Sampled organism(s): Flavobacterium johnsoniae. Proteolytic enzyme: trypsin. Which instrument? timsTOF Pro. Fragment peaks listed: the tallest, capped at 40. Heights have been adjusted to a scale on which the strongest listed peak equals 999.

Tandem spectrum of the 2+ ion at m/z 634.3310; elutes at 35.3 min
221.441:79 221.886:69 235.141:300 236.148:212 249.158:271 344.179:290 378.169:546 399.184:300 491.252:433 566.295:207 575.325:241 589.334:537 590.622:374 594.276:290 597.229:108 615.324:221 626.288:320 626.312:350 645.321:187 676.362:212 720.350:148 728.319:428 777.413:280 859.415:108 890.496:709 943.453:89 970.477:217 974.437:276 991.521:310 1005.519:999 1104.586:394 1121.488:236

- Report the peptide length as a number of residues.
  The peptide has 11 residues.

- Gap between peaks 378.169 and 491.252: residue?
  A difference of 113.083 is observed; it matches leucine or isoleucine (L/I), residue mass 113.084.

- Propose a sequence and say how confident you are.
  1. YVDLTSNQSIK (0.99)

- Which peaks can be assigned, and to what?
  y5 = 589.334; y6 = 676.362; y7 = 777.413; y8 = 890.496; y9 = 1005.519; y10 = 1104.586; b3 = 378.169; b4 = 491.252; a2 = 235.141

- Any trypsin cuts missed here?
  Missed sites: 0.

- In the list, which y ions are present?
  y5, y6, y7, y8, y9 and y10.

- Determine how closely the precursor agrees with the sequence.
  Against the calculated m/z of 634.3301, the error is +1.5 ppm.